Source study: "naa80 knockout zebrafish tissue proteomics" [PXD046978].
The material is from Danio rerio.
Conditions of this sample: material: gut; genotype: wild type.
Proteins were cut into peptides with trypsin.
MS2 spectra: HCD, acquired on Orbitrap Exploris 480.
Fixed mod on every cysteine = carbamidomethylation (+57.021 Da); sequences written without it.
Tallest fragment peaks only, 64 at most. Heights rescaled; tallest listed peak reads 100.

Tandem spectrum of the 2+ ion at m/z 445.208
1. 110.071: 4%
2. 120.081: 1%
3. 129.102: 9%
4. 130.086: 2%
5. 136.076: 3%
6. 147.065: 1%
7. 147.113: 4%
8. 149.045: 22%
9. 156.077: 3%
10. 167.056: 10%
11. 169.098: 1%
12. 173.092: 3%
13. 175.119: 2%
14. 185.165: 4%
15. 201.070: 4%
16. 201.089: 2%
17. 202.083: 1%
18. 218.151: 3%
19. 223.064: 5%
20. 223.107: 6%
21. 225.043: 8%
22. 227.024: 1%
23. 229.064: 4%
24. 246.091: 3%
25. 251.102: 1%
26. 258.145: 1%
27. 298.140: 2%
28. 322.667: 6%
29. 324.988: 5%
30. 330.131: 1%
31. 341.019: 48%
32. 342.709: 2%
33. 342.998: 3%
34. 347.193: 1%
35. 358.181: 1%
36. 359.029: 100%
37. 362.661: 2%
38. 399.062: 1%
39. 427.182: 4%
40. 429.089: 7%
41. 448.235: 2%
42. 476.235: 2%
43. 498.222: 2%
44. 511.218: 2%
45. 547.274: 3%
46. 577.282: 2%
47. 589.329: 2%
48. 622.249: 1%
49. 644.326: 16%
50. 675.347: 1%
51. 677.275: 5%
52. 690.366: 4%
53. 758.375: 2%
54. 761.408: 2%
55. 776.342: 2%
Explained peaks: 147.113 y1, 218.151 y2, 347.193 y3, 476.235 y4, 547.274 y5, 644.326 y6, 322.667 y6++, 758.375 y7, 246.091 b2, 129.102 y1-H2O, 130.086 y1-NH3, 229.064 b2-NH3
Proposed peptide: MNPAEEAK (prob. 0.90)
Monoisotopic mass: 888.4011 Da; Intensity explained: 16%; Backbone bonds with an ion: 7 of 7; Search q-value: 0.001; Protein: Uncharacterized protein isoform X1 (LOC100330485, A0A8M9PY66); Position in protein: 242-249; Organism: Danio rerio; Observed mass: 888.401 Da